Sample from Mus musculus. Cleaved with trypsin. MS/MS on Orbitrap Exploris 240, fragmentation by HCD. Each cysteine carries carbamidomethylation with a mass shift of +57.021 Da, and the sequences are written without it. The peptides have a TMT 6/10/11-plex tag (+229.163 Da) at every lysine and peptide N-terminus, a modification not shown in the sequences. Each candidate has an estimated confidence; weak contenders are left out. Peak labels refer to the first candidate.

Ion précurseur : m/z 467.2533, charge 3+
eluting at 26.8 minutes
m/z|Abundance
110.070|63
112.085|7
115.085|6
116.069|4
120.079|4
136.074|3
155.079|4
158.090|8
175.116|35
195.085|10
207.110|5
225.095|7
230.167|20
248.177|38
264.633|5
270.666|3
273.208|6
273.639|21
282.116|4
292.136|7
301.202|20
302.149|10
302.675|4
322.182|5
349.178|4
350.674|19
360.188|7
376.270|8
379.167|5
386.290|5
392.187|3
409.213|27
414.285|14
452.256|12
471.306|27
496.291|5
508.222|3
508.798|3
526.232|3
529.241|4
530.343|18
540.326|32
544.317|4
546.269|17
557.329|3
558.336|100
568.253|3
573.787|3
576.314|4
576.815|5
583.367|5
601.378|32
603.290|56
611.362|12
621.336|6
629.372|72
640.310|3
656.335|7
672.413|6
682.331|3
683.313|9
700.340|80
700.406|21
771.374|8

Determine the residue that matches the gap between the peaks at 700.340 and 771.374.
The match is alanine (A): gap 71.034, residue mass 71.037.

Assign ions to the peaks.
175.116 -> y1 | 322.182 -> y2 | 409.213 -> y3 | 546.269 -> y4 | 273.639 -> y4^2+ | 603.290 -> y5 | 302.149 -> y5^2+ | 700.340 -> y6 | 350.674 -> y6^2+ | 771.374 -> y7 | 301.202 -> b1 | 414.285 -> b2 | 471.306 -> b3 | 558.336 -> b4 | 629.372 -> b5 | 700.406 -> b6 | 158.090 -> y1-NH3 | 392.187 -> y3-NH3 | 529.241 -> y4-NH3 | 264.633 -> y4-H2O^2+ | 682.331 -> y6-H2O | 683.313 -> y6-NH3 | 540.326 -> b4-H2O | 611.362 -> b5-H2O | 273.208 -> a1 | 386.290 -> a2 | 530.343 -> a4 | 601.378 -> a5 | 672.413 -> a6 | 155.079 -> int(PG) | 195.085 -> int(GH) | 225.095 -> int(HS) | 282.116 -> int(GHS) | 292.136 -> int(PGH) | 379.167 -> int(PGHS) | 526.232 -> int(PGHSF) | 110.070 -> Imm-H | 112.085 -> Imm-R-NH3 | 120.079 -> Imm-F | 230.167 -> whole tag

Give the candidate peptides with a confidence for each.
AIGSAAPGHSFR
Estimated probability: 99%
Close rivals: none found

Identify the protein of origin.
Diacylglycerol kinase theta (Dgkq, Q6P5E8), residues 47 to 58.

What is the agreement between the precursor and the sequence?
The m/z calculates to 467.2596, so the error is -13.6 ppm.